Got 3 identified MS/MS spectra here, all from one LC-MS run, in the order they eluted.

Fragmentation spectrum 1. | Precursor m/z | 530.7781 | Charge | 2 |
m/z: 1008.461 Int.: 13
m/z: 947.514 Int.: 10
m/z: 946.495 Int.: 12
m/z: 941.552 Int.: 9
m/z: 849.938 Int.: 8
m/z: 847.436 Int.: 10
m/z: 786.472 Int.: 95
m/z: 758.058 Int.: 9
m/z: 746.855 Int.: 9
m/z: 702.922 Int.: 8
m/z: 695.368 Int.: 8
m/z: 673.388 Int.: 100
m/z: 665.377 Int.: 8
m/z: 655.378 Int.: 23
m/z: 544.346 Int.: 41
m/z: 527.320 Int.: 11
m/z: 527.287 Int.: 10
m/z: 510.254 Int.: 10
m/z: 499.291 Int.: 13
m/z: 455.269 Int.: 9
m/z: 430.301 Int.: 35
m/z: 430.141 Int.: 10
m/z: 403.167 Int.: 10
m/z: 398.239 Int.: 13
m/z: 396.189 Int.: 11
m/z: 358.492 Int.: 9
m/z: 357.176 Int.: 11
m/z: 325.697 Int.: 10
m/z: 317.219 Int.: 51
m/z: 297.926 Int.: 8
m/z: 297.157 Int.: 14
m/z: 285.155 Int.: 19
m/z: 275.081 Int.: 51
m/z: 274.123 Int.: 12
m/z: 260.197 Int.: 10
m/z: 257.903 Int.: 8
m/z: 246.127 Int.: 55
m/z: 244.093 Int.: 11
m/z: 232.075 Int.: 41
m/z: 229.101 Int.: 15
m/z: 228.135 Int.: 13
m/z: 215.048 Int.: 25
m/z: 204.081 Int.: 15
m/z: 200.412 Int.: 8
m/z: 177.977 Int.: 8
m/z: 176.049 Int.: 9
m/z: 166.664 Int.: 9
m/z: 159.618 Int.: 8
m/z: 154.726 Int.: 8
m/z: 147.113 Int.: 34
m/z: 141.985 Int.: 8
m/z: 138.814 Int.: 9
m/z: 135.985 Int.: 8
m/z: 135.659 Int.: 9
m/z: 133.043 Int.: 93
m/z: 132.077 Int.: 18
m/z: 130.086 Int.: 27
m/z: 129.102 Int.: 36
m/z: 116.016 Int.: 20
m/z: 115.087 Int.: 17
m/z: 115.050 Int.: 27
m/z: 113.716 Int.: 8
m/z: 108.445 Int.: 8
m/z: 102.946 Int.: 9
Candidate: [+43.0058]-AC[+57.0215]LENLGLK (99%)
Modifications: carbamylation on the N-terminus and carbamidomethylation on C2 | Error: +3.2 ppm | Explained intensity: 63% | Backbone bonds with an ion: 8 of 8 | Organism: Homo sapiens
Labelled peaks:
m/z: 1008.461 Int.: 13 [n/a]
m/z: 947.514 Int.: 10 [n/a]
m/z: 946.495 Int.: 12 [y8]
m/z: 941.552 Int.: 9 [n/a]
m/z: 849.938 Int.: 8 [n/a]
m/z: 847.436 Int.: 10 [n/a]
m/z: 786.472 Int.: 95 [y7]
m/z: 758.058 Int.: 9 [n/a]
m/z: 746.855 Int.: 9 [n/a]
m/z: 702.922 Int.: 8 [n/a]
m/z: 695.368 Int.: 8 [n/a]
m/z: 673.388 Int.: 100 [y6]
m/z: 665.377 Int.: 8 [n/a]
m/z: 655.378 Int.: 23 [y6-H2O]
m/z: 544.346 Int.: 41 [y5]
m/z: 527.320 Int.: 11 [y5-NH3]
m/z: 527.287 Int.: 10 [n/a]
m/z: 510.254 Int.: 10 [n/a]
m/z: 499.291 Int.: 13 [n/a]
m/z: 455.269 Int.: 9 [n/a]
m/z: 430.301 Int.: 35 [y4]
m/z: 430.141 Int.: 10 [n/a]
m/z: 403.167 Int.: 10 [internal C[+57.0215]LE]
m/z: 398.239 Int.: 13 [internal NLGL]
m/z: 396.189 Int.: 11 [n/a]
m/z: 358.492 Int.: 9 [n/a]
m/z: 357.176 Int.: 11 [internal LEN]
m/z: 325.697 Int.: 10 [n/a]
m/z: 317.219 Int.: 51 [y3]
m/z: 297.926 Int.: 8 [n/a]
m/z: 297.157 Int.: 14 [n/a]
m/z: 285.155 Int.: 19 [internal NLG]
m/z: 275.081 Int.: 51 [b2]
m/z: 274.123 Int.: 12 [internal C[+57.0215]L]
m/z: 260.197 Int.: 10 [y2]
m/z: 257.903 Int.: 8 [n/a]
m/z: 246.127 Int.: 55 [internal C[+57.0215]L-CO]
m/z: 244.093 Int.: 11 [internal EN]
m/z: 232.075 Int.: 41 [n/a]
m/z: 229.101 Int.: 15 [n/a]
m/z: 228.135 Int.: 13 [internal NL]
m/z: 215.048 Int.: 25 [n/a]
m/z: 204.081 Int.: 15 [n/a]
m/z: 200.412 Int.: 8 [n/a]
m/z: 177.977 Int.: 8 [n/a]
m/z: 176.049 Int.: 9 [n/a]
m/z: 166.664 Int.: 9 [n/a]
m/z: 159.618 Int.: 8 [n/a]
m/z: 154.726 Int.: 8 [n/a]
m/z: 147.113 Int.: 34 [y1]
m/z: 141.985 Int.: 8 [n/a]
m/z: 138.814 Int.: 9 [n/a]
m/z: 135.985 Int.: 8 [n/a]
m/z: 135.659 Int.: 9 [n/a]
m/z: 133.043 Int.: 93 [imm C(cam)]
m/z: 132.077 Int.: 18 [n/a]
m/z: 130.086 Int.: 27 [y1-NH3]
m/z: 129.102 Int.: 36 [y1-H2O]
m/z: 116.016 Int.: 20 [n/a]
m/z: 115.087 Int.: 17 [n/a]
m/z: 115.050 Int.: 27 [b1]
m/z: 113.716 Int.: 8 [n/a]
m/z: 108.445 Int.: 8 [n/a]
m/z: 102.946 Int.: 9 [n/a]

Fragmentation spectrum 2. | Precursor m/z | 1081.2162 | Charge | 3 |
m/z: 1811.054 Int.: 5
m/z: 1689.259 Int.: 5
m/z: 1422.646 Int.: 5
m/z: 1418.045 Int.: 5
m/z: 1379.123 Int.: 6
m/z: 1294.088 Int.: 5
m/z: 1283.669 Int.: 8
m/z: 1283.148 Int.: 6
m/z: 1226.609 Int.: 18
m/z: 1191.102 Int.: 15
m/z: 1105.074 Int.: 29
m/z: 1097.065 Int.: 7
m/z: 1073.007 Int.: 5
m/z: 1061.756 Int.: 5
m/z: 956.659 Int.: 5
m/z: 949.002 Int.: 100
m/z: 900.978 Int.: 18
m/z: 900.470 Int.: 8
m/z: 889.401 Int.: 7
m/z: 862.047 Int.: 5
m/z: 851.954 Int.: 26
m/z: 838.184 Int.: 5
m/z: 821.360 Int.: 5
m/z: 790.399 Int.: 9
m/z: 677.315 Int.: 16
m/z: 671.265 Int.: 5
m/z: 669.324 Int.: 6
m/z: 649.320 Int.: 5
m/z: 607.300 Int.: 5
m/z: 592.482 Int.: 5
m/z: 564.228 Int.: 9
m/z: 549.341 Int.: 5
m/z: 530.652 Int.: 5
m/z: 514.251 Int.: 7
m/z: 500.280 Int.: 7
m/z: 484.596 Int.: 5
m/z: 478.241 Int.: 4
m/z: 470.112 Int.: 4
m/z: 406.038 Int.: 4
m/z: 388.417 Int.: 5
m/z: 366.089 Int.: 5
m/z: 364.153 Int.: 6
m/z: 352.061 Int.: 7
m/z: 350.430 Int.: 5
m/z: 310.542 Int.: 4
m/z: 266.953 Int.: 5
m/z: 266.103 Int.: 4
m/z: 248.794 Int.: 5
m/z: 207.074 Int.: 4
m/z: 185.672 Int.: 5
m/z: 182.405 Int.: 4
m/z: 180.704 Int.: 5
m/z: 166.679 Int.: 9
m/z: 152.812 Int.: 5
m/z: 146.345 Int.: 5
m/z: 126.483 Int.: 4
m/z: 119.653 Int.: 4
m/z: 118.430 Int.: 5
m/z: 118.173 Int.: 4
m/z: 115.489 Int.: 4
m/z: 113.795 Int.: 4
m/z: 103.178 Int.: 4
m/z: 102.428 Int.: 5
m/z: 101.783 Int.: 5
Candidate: YAEEALLAGDPSQPPPPPLQHYLEQPVER (90%)
Modifications: none | Error: +5.4 ppm | Explained intensity: 49% | Backbone bonds with an ion: 10 of 28 | Organism: Homo sapiens
Labelled peaks:
m/z: 1811.054 Int.: 5 [n/a]
m/z: 1689.259 Int.: 5 [n/a]
m/z: 1422.646 Int.: 5 [n/a]
m/z: 1418.045 Int.: 5 [n/a]
m/z: 1379.123 Int.: 6 [n/a]
m/z: 1294.088 Int.: 5 [n/a]
m/z: 1283.669 Int.: 8 [n/a]
m/z: 1283.148 Int.: 6 [y23++]
m/z: 1226.609 Int.: 18 [y22++]
m/z: 1191.102 Int.: 15 [y21++]
m/z: 1105.074 Int.: 29 [y19++]
m/z: 1097.065 Int.: 7 [n/a]
m/z: 1073.007 Int.: 5 [n/a]
m/z: 1061.756 Int.: 5 [n/a]
m/z: 956.659 Int.: 5 [n/a]
m/z: 949.002 Int.: 100 [y16++]
m/z: 900.978 Int.: 18 [n/a]
m/z: 900.470 Int.: 8 [y15++]
m/z: 889.401 Int.: 7 [n/a]
m/z: 862.047 Int.: 5 [n/a]
m/z: 851.954 Int.: 26 [y14++]
m/z: 838.184 Int.: 5 [n/a]
m/z: 821.360 Int.: 5 [n/a]
m/z: 790.399 Int.: 9 [b7]
m/z: 677.315 Int.: 16 [b6]
m/z: 671.265 Int.: 5 [n/a]
m/z: 669.324 Int.: 6 [n/a]
m/z: 649.320 Int.: 5 [a6]
m/z: 607.300 Int.: 5 [n/a]
m/z: 592.482 Int.: 5 [n/a]
m/z: 564.228 Int.: 9 [b5]
m/z: 549.341 Int.: 5 [n/a]
m/z: 530.652 Int.: 5 [n/a]
m/z: 514.251 Int.: 7 [n/a]
m/z: 500.280 Int.: 7 [y4]
m/z: 484.596 Int.: 5 [n/a]
m/z: 478.241 Int.: 4 [n/a]
m/z: 470.112 Int.: 4 [n/a]
m/z: 406.038 Int.: 4 [n/a]
m/z: 388.417 Int.: 5 [n/a]
m/z: 366.089 Int.: 5 [n/a]
m/z: 364.153 Int.: 6 [b3]
m/z: 352.061 Int.: 7 [n/a]
m/z: 350.430 Int.: 5 [n/a]
m/z: 310.542 Int.: 4 [n/a]
m/z: 266.953 Int.: 5 [n/a]
m/z: 266.103 Int.: 4 [n/a]
m/z: 248.794 Int.: 5 [n/a]
m/z: 207.074 Int.: 4 [n/a]
m/z: 185.672 Int.: 5 [n/a]
m/z: 182.405 Int.: 4 [n/a]
m/z: 180.704 Int.: 5 [n/a]
m/z: 166.679 Int.: 9 [n/a]
m/z: 152.812 Int.: 5 [n/a]
m/z: 146.345 Int.: 5 [n/a]
m/z: 126.483 Int.: 4 [n/a]
m/z: 119.653 Int.: 4 [n/a]
m/z: 118.430 Int.: 5 [n/a]
m/z: 118.173 Int.: 4 [n/a]
m/z: 115.489 Int.: 4 [n/a]
m/z: 113.795 Int.: 4 [n/a]
m/z: 103.178 Int.: 4 [n/a]
m/z: 102.428 Int.: 5 [n/a]
m/z: 101.783 Int.: 5 [n/a]

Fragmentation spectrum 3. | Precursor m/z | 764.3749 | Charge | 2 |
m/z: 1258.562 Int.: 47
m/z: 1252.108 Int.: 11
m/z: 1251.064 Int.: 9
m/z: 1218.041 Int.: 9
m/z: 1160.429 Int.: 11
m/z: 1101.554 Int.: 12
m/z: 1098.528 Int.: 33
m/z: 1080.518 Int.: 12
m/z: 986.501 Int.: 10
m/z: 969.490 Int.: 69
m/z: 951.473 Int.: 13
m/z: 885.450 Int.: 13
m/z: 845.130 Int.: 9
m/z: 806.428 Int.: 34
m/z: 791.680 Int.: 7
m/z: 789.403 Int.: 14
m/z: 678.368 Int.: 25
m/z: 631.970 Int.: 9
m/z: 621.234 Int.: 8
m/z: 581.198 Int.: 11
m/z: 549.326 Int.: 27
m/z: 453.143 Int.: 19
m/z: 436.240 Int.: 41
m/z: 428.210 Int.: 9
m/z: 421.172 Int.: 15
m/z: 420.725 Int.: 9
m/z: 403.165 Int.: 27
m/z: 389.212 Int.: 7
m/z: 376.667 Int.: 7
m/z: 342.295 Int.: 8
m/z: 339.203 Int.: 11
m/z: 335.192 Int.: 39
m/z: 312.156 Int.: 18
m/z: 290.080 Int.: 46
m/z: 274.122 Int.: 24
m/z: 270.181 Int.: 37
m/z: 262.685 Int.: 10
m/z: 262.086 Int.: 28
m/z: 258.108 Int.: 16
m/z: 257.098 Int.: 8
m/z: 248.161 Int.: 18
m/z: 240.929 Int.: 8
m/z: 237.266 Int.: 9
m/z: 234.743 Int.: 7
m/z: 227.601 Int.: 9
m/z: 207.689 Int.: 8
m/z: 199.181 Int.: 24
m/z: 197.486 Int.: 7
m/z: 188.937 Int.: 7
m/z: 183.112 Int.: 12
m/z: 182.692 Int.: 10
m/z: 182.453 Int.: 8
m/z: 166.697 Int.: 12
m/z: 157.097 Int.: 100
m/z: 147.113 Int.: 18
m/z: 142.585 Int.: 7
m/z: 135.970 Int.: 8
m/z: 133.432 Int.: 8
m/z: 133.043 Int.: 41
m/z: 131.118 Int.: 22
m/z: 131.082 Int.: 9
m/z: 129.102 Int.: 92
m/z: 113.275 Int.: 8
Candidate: [+43.0058]-LLC[+57.0215]EYQELTSTK (99%)
Modifications: carbamylation on the N-terminus and carbamidomethylation on C3 | Error: +4.3 ppm | Explained intensity: 68% | Backbone bonds with an ion: 11 of 11 | Organism: Homo sapiens
Labelled peaks:
m/z: 1258.562 Int.: 47 [y10]
m/z: 1252.108 Int.: 11 [n/a]
m/z: 1251.064 Int.: 9 [n/a]
m/z: 1218.041 Int.: 9 [n/a]
m/z: 1160.429 Int.: 11 [n/a]
m/z: 1101.554 Int.: 12 [n/a]
m/z: 1098.528 Int.: 33 [y9]
m/z: 1080.518 Int.: 12 [y9-H2O]
m/z: 986.501 Int.: 10 [n/a]
m/z: 969.490 Int.: 69 [y8]
m/z: 951.473 Int.: 13 [y8-H2O]
m/z: 885.450 Int.: 13 [n/a]
m/z: 845.130 Int.: 9 [n/a]
m/z: 806.428 Int.: 34 [y7]
m/z: 791.680 Int.: 7 [n/a]
m/z: 789.403 Int.: 14 [y7-NH3]
m/z: 678.368 Int.: 25 [y6]
m/z: 631.970 Int.: 9 [n/a]
m/z: 621.234 Int.: 8 [n/a]
m/z: 581.198 Int.: 11 [n/a]
m/z: 549.326 Int.: 27 [y5]
m/z: 453.143 Int.: 19 [internal C[+57.0215]EY]
m/z: 436.240 Int.: 41 [y4]
m/z: 428.210 Int.: 9 [n/a]
m/z: 421.172 Int.: 15 [internal EYQ]
m/z: 420.725 Int.: 9 [n/a]
m/z: 403.165 Int.: 27 [internal LC[+57.0215]E]
m/z: 389.212 Int.: 7 [n/a]
m/z: 376.667 Int.: 7 [n/a]
m/z: 342.295 Int.: 8 [n/a]
m/z: 339.203 Int.: 11 [n/a]
m/z: 335.192 Int.: 39 [y3]
m/z: 312.156 Int.: 18 [n/a]
m/z: 290.080 Int.: 46 [internal C[+57.0215]E]
m/z: 274.122 Int.: 24 [internal LC[+57.0215]]
m/z: 270.181 Int.: 37 [b2]
m/z: 262.685 Int.: 10 [n/a]
m/z: 262.086 Int.: 28 [internal C[+57.0215]E-CO]
m/z: 258.108 Int.: 16 [internal QE]
m/z: 257.098 Int.: 8 [n/a]
m/z: 248.161 Int.: 18 [y2]
m/z: 240.929 Int.: 8 [n/a]
m/z: 237.266 Int.: 9 [n/a]
m/z: 234.743 Int.: 7 [n/a]
m/z: 227.601 Int.: 9 [n/a]
m/z: 207.689 Int.: 8 [n/a]
m/z: 199.181 Int.: 24 [n/a]
m/z: 197.486 Int.: 7 [n/a]
m/z: 188.937 Int.: 7 [n/a]
m/z: 183.112 Int.: 12 [n/a]
m/z: 182.692 Int.: 10 [n/a]
m/z: 182.453 Int.: 8 [n/a]
m/z: 166.697 Int.: 12 [n/a]
m/z: 157.097 Int.: 100 [b1]
m/z: 147.113 Int.: 18 [y1]
m/z: 142.585 Int.: 7 [n/a]
m/z: 135.970 Int.: 8 [n/a]
m/z: 133.432 Int.: 8 [n/a]
m/z: 133.043 Int.: 41 [imm C(cam)]
m/z: 131.118 Int.: 22 [n/a]
m/z: 131.082 Int.: 9 [n/a]
m/z: 129.102 Int.: 92 [a1]
m/z: 113.275 Int.: 8 [n/a]

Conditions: This one is from Homo sapiens. Sample conditions: clinical group: histologically normal; time: adult; material: esophagus; extract: basic reversed-phase peptide fractionation; method: basic reversed-phase fractionation, LTQ Orbitrap Velos; fraction: 12. Digestion: trypsin. Fragmentation type: HCD.